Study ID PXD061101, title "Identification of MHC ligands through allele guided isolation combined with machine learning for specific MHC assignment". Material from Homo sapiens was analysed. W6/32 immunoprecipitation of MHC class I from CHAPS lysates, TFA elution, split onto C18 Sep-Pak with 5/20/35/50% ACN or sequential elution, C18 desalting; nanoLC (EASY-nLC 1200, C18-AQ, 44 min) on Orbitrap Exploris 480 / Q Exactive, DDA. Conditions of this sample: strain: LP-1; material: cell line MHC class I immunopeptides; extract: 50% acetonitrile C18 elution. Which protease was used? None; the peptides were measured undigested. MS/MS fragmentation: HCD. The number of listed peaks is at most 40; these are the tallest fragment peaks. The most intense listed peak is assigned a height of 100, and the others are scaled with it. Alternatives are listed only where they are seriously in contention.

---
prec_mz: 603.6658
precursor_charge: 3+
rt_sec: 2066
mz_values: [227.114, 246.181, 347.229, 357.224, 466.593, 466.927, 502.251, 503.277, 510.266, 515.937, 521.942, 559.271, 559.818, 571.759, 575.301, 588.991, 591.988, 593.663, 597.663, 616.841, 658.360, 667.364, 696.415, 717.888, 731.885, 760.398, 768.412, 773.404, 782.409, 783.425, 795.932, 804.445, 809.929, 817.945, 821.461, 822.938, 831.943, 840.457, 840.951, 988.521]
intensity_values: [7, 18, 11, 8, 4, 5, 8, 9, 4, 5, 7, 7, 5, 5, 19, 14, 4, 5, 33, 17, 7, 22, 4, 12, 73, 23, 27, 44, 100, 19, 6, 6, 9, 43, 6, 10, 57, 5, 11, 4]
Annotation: 246.181 is y(2) +VK | 347.229 is y(3) +T | 804.445 is y(7) | 783.425 is y(13)^2 | 357.224 is b(6)^2 | 503.277 is b(8)^2 +YE | 559.818 is b(9)^2 +L | 616.841 is b(10)^2 +N | 667.364 is b(11)^2 +T | 731.885 is b(12)^2 +E | 782.409 is b(13)^2 +T | 831.943 is b(14)^2 +V | 227.114 is b(2)-NH3 | 696.415 is b(6)-NH3 | 988.521 is b(8)-NH3 | 658.360 is b(11)-H2O^2 | 773.404 is b(13)-H2O^2 | 822.938 is b(14)-H2O^2 | 597.663 is precursor-H2O^3
Top hit: SRTVIRYELNTETVK
Chance of being right: 99%
Modified residues: none
Calculated monoisotopic mass: 1807.9792 Da
Bonds covered: 9 of 14
Source protein: Myocilin (MYOC, Q99972)
Location: 341-355
Protein's organism: Homo sapiens
Precursor neutral mass: 1807.976 Da